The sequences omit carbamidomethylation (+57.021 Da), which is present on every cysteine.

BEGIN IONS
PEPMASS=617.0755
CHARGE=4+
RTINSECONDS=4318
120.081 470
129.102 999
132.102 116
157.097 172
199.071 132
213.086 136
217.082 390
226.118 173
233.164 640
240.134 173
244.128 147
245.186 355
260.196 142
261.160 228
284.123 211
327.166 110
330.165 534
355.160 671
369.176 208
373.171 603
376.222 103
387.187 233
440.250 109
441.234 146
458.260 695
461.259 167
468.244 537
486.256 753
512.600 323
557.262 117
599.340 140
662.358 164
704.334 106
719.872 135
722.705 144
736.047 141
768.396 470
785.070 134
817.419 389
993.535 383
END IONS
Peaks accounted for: {"y1": 132.10, "y2": 260.20, "y8": 993.54, "y11++": 662.36, "y12++": 719.87, "y13++": 768.40, "y13+++": 512.60, "b2": 261.16, "b7": 817.42, "a2": 233.16, "internal PDA": 284.12, "F immonium": 120.08}
Match: IFANKQDLPDAMKPHEIQEKL
Confidence: 90%
Runners-up: -
Molecular formula: C110H177N29O33S | Precursor error: -2.2 ppm | Share of listed intensity explained: 31% | Backbone bonds with an ion: 8 of 20 | From protein: ADP-ribosylation factor 6 (ARF6, P62330) | Protein positions: 119-139 | Organism: Homo sapiens

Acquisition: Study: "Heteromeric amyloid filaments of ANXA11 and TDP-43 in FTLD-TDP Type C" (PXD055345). Species: Homo sapiens. The sample: material: prefrontal cortex, sarkosyl-insoluble filament extract; clinical group: FTLD-TDP type C; extract: sarkosyl-insoluble, chymotrypsin digest; fraction: 1. Digestion was done with chymotrypsin. Instrument = Q Exactive Plus; fragmentation = HCD.